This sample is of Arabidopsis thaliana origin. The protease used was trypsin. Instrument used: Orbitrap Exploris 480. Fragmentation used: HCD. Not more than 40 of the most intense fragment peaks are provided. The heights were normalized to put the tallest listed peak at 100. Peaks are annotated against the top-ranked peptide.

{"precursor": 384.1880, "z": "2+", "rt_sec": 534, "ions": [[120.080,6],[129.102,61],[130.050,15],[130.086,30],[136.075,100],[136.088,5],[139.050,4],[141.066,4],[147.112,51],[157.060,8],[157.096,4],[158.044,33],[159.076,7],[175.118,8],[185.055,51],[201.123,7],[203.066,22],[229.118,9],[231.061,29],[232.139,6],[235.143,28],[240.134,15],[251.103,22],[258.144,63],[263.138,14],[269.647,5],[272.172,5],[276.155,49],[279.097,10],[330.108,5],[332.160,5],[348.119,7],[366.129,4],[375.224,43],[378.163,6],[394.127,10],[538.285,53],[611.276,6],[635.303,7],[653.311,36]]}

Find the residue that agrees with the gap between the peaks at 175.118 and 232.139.
The spacing comes out at 57.021. That corresponds to glycine (G), residue mass 57.021.

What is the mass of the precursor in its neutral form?
Computed: 766.361 Da. Method: (m/z − 1.00728) × 2.

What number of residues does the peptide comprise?
Peptide length = 7 residues.

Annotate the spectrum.
136.08 (imm(Y)) | 258.14 (b_3+) | 129.10 (a_2+) | 240.13 (b_3-H2O+) | 175.12 (y_1+) | 232.14 (y_2+) | 611.28 (y_5+) | 157.10 (b_2+)

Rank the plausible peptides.
GVTYDGR (85%)